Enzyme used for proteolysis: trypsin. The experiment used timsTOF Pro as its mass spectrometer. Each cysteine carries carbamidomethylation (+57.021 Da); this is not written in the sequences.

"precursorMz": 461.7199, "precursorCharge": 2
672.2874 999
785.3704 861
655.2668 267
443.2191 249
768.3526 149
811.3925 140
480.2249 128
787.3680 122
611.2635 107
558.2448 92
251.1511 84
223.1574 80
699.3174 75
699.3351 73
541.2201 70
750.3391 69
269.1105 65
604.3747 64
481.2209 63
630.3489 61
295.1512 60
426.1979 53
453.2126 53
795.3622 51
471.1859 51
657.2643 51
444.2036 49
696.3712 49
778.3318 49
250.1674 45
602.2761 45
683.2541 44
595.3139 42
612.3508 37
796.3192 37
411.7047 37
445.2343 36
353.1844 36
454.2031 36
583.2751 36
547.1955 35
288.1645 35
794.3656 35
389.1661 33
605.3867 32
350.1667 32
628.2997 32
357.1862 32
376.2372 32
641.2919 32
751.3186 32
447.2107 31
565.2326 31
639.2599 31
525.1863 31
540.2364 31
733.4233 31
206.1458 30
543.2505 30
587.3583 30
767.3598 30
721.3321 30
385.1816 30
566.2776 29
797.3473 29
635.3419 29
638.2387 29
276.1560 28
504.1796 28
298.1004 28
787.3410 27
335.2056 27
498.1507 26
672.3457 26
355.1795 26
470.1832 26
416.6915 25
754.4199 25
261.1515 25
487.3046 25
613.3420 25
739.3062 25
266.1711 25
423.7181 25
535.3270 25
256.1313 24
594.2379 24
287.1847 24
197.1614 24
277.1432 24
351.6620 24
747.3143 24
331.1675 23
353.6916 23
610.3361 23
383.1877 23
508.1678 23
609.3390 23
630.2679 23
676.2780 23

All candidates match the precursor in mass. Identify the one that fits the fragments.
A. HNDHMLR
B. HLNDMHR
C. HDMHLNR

B, peptide HLNDMHR.

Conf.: 0.99
Annotation: 443.2191 -> y3, 558.2448 -> y4, 672.2874 -> y5, 785.3704 -> y6, 251.1511 -> b2, 480.2249 -> b4, 611.2635 -> b5, 295.1512 -> y2-NH3, 426.1979 -> y3-NH3, 540.2364 -> y4-H2O, 541.2201 -> y4-NH3, 655.2668 -> y5-NH3, 767.3598 -> y6-H2O, 768.3526 -> y6-NH3, 594.2379 -> b5-NH3, 223.1574 -> a2, 453.2126 -> p-NH3++